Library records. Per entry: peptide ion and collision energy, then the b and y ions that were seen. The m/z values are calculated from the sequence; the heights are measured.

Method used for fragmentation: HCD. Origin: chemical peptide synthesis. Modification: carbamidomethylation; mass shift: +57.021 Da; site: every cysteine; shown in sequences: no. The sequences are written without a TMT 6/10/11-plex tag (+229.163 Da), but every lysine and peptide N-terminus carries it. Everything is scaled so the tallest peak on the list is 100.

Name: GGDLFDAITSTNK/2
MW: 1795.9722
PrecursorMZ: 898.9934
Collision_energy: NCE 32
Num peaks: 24
287.192 8 b(1)
344.213 5 b(2)
376.276 26 y(1)
459.240 100 b(3)
490.319 20 y(2)
572.324 23 b(4)
591.366 16 y(3)
678.398 26 y(4)
719.393 18 b(5)
779.446 45 y(5)
834.419 90 b(6)
892.530 15 y(6)
905.457 30 b(7)
963.567 54 y(7)
1018.541 25 b(8)
1078.594 15 y(8)
1119.588 8 b(9)
1206.620 4 b(10)
1225.663 10 y(9)
1307.668 2 b(11)
1338.747 19 y(10)
1421.711 4 b(12)
1453.774 1 y(11)
1510.795 2 y(12)

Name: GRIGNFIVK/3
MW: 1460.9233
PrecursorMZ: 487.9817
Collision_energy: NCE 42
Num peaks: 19
222.150 20 b(2)^2+
287.192 3 b(1)
307.203 3 b(4)^2+
364.224 21 b(5)^2+
376.276 79 y(1)
437.758 30 b(6)^2+
443.293 4 b(2)
475.344 100 y(2)
494.301 20 b(7)^2+
543.835 6 b(8)^2+
588.428 21 y(3)
613.398 3 b(4)
727.441 7 b(5)
735.497 5 y(4)
874.510 8 b(6)
906.561 3 y(6)
987.594 5 b(7)
1019.645 2 y(7)
1086.662 2 b(8)

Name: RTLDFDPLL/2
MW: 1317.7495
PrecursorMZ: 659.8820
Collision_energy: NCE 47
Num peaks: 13
132.102 2 y(1)
245.186 6 y(2)
342.239 2 y(3)
358.219 100 b(4)^2+
386.271 8 b(1)
431.753 7 b(5)^2+
487.319 3 b(2)
489.266 43 b(6)^2+
537.793 2 b(7)^2+
600.403 5 b(3)
715.430 27 b(4)
862.498 4 b(5)
977.525 15 b(6)

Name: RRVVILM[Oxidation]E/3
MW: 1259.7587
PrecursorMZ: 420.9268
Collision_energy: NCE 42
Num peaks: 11
148.060 26 y(1)
271.690 17 b(2)^2+
295.096 3 y(2)
321.224 21 b(3)^2+
370.758 100 b(4)^2+
386.271 7 b(1)
427.300 79 b(5)^2+
483.842 25 b(6)^2+
542.372 2 b(2)
740.509 7 b(4)
853.593 7 b(5)

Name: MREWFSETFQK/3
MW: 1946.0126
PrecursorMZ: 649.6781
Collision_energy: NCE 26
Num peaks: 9
323.681 20 b(3)^2+
376.276 60 y(1)
504.334 80 y(2)
598.292 100 b(7)^2+
648.816 60 b(8)^2+
651.403 60 y(3)
722.350 60 b(9)^2+
752.450 60 y(4)
786.379 40 b(10)^2+

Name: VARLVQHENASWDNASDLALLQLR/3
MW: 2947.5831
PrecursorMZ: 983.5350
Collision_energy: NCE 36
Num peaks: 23
175.119 44 y(1)
329.239 11 b(1)
448.798 11 b(6)^2+
517.327 44 b(7)^2+
581.848 56 b(8)^2+
638.870 100 b(9)^2+
674.388 56 b(10)^2+
713.467 33 y(6)
717.904 56 b(11)^2+
768.529 11 b(5)
826.551 67 y(7)
868.458 67 b(13)^2+
925.479 44 b(14)^2+
960.997 22 b(15)^2+
1028.610 56 y(9)
1062.027 44 b(17)^2+
1099.647 33 y(10)
1154.088 11 b(19)^2+
1213.690 56 y(11)
1328.717 56 y(12)
1387.743 11 b(23)^2+
1514.796 22 y(13)
1601.828 22 y(14)

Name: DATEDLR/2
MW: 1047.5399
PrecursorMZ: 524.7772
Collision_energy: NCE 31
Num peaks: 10
175.119 7 y(1)
288.203 100 y(2)
345.197 4 b(1)
403.230 2 y(3)
416.234 2 b(2)
517.282 3 b(3)
646.325 5 b(4)
704.357 3 y(6)
761.352 88 b(5)
874.436 3 b(6)

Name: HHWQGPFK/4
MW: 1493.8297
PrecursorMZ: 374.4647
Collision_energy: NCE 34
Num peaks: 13
252.648 5 b(2)^2+
273.480 2 b(4)^3+
292.487 2 b(5)^3+
310.702 1 y(3)^2+
345.687 13 b(3)^2+
367.229 13 b(1)
376.276 74 y(1)
409.717 21 b(4)^2+
438.227 100 b(5)^2+
486.754 2 b(6)^2+
504.288 22 b(2)
523.344 24 y(2)
690.367 2 b(3)

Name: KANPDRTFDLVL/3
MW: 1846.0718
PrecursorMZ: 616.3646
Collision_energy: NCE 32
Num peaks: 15
132.102 20 y(1)
231.170 13 y(2)
294.218 7 b(1)^2+
329.736 7 b(2)^2+
386.758 24 b(3)^2+
492.798 24 b(5)^2+
587.428 2 b(1)
752.420 100 b(9)^2+
772.508 2 b(3)
808.962 64 b(10)^2+
858.496 20 b(11)^2+
863.499 7 y(7)
984.588 2 b(5)
1075.578 7 y(9)
1260.658 2 y(11)

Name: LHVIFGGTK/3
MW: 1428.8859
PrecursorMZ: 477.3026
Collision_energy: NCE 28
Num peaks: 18
239.165 1 y(2)^2+
240.660 22 b(2)^2+
290.194 89 b(3)^2+
343.254 6 b(1)
346.736 58 b(4)^2+
369.721 13 y(5)^2+
376.276 17 y(1)
420.271 13 b(5)^2+
426.263 2 y(6)^2+
448.781 8 b(6)^2+
480.313 91 b(2)
534.345 35 y(3)
579.382 88 b(3)
591.366 100 y(4)
692.466 27 b(4)
738.435 89 y(5)
839.534 1 b(5)
851.519 7 y(6)

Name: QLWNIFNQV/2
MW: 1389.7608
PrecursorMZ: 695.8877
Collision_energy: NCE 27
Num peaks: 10
246.145 19 y(2)
358.229 6 b(1)
360.188 17 y(3)
471.313 14 b(2)
507.256 7 y(4)
657.392 17 b(3)
771.435 52 b(4)
884.519 100 b(5)
1031.588 57 b(6)
1145.630 28 b(7)

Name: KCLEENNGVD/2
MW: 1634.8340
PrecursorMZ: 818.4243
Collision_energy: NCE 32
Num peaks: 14
233.113 2 y(2)
559.818 18 b(5)^2+
587.428 6 b(1)
616.839 26 b(6)^2+
673.861 42 b(7)^2+
702.371 100 b(8)^2+
747.459 2 b(2)
751.906 41 b(9)^2+
860.543 2 b(3)
989.585 5 b(4)
1118.628 4 b(5)
1232.671 4 b(6)
1346.714 2 b(7)
1403.735 1 b(8)